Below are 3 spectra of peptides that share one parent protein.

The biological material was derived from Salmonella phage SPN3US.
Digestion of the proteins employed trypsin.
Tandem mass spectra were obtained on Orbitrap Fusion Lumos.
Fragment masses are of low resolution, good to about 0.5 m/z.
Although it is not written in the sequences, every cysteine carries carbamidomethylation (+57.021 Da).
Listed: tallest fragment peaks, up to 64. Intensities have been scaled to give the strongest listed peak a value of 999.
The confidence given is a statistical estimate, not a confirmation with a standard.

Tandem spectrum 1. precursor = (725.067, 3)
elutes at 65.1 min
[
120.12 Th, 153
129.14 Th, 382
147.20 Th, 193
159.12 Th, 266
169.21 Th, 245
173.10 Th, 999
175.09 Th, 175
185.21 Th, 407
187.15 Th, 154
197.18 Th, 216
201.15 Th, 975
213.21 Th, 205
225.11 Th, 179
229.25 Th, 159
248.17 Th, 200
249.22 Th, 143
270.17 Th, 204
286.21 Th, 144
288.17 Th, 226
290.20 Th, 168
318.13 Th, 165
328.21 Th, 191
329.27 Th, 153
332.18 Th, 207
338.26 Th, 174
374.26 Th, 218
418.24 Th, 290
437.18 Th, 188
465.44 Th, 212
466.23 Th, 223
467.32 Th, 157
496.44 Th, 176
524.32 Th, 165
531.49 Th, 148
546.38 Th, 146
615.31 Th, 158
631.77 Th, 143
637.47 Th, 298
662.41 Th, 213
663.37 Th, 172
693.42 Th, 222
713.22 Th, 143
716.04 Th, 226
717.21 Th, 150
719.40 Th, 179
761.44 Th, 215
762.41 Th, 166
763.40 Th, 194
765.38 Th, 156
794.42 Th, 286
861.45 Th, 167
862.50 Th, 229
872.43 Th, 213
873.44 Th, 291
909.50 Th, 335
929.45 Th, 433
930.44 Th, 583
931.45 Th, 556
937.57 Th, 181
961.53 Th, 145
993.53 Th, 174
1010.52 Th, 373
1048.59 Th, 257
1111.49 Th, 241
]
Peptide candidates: {"SLVSHLKPVTTTDTFQGLTK": 0.99}
Marked peaks: {"120.12": "immonium F", "129.14": "y1-H2O+", "147.20": "y1+", "173.10": "a2+", "201.15": "b2+", "248.17": "y2+", "418.24": "y4+", "524.32": "b5+", "546.38": "y5+", "637.47": "b6+", "693.42": "y6+", "719.40": "precursor-H2O+++", "765.38": "b7+", "794.42": "y7+", "862.50": "b8+", "909.50": "y8+", "937.57": "y17++", "961.53": "b9+", "993.53": "y9-NH3+", "1010.52": "y9+", "1111.49": "y10+"}

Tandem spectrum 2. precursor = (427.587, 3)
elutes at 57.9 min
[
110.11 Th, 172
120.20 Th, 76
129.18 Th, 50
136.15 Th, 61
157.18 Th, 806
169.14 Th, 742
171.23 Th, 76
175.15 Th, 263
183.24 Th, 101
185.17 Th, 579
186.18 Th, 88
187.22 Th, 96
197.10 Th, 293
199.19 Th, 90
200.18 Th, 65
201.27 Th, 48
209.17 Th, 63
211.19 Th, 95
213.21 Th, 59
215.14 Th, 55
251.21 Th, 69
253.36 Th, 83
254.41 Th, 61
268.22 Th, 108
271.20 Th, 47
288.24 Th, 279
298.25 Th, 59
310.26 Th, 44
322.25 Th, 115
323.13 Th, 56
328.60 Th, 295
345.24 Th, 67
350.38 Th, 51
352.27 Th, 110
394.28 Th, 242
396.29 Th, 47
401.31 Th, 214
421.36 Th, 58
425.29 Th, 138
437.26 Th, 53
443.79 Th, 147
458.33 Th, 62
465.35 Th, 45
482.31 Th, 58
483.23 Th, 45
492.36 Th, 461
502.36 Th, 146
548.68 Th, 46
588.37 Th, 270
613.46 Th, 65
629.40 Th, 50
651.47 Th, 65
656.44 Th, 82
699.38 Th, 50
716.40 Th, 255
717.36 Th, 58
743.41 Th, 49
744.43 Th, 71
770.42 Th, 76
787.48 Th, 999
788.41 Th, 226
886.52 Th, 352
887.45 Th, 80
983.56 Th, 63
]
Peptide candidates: {"ALLPVAQYHIR": 0.99}
Marked peaks: {"110.11": "immonium H", "136.15": "immonium Y", "157.18": "a2+ or y1-H2O+", "175.15": "y1+", "185.17": "b2+", "213.21": "y3++", "271.20": "y2-NH3+", "288.24": "y2+", "298.25": "b3+", "328.60": "y8+++", "394.28": "y6++", "425.29": "y3+", "443.79": "y7++", "492.36": "y8++", "588.37": "y4+", "699.38": "y5-NH3+", "716.40": "y5+", "717.36": "y5+ 13C", "770.42": "y6-NH3+", "787.48": "y6+", "788.41": "y6+ 13C", "886.52": "y7+", "887.45": "y7+ 13C", "983.56": "y8+"}

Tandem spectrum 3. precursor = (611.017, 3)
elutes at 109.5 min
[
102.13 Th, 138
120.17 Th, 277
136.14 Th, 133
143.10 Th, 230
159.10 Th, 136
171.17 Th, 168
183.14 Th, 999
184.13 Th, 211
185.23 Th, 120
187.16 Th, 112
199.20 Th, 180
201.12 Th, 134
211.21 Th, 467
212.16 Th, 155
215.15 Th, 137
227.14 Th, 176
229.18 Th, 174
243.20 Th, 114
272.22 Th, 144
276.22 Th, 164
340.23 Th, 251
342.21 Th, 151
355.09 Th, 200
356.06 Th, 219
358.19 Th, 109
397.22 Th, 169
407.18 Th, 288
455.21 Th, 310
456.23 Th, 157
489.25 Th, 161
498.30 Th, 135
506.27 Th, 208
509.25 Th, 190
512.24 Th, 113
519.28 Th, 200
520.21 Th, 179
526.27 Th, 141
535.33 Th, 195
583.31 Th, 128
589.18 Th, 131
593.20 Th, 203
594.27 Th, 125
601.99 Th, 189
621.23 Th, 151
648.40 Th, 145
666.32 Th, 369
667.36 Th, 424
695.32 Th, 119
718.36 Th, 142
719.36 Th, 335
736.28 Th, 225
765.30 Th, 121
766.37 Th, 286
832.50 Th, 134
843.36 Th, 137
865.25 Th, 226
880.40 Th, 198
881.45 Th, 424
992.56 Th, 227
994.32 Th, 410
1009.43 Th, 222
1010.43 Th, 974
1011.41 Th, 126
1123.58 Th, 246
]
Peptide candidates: {"LDIISPTVCLALFQLK": 0.99}
Marked peaks: {"120.17": "immonium F", "201.12": "a2+", "229.18": "b2+", "243.20": "y2-NH3+", "342.21": "b3+", "455.21": "b4+", "535.33": "y4+", "583.31": "b11-H2O++", "621.23": "b6-H2O+", "648.40": "y5+", "719.36": "y6+", "832.50": "y7+", "992.56": "y8+"}

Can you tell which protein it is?
Putative DNA-directed RNA polymerase beta subunit 4 (SPN3US_0240, G5DEY3).

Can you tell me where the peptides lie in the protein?
SLVSHLKPVTTTDTFQGLTK (17-36), LDIISPTVCLALFQLK (68-83), ALLPVAQYHIR (282-292).

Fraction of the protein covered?
The coverage comes to 47 of 537 residues, or 9%.